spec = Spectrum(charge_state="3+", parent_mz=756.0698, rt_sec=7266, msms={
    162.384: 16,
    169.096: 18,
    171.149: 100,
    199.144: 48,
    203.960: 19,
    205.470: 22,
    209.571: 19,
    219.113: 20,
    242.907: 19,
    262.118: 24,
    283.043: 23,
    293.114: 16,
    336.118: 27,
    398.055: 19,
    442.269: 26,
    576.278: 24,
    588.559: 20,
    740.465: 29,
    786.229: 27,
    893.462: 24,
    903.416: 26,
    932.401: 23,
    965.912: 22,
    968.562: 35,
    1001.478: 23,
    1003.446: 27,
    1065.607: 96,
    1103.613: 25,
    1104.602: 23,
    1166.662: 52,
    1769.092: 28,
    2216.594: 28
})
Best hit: VVEYEMLHVTPPMGPNLVIK (90%)
PTMs: none
Calculated monoisotopic mass: 2265.1901 Da
Mass error: -1.1 ppm
Matched intensity: 42%
Cleavages seen: 6 of 19
Taxon: Sparus aurata
Observed mass: 2265.188 Da
Identified fragments:
- a2, 171.149
- b2, 199.144
- int. EY, 293.114
- y7, 740.465
- y9, 968.562
- b8, 1001.478
- y10, 1065.607
- y11, 1166.662

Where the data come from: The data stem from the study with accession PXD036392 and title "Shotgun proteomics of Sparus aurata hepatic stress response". The origin of the sample is Sparus aurata. The sample: material: liver; trial: net handling; time: 45 days. The protease used was trypsin. MS instrument: Q Exactive.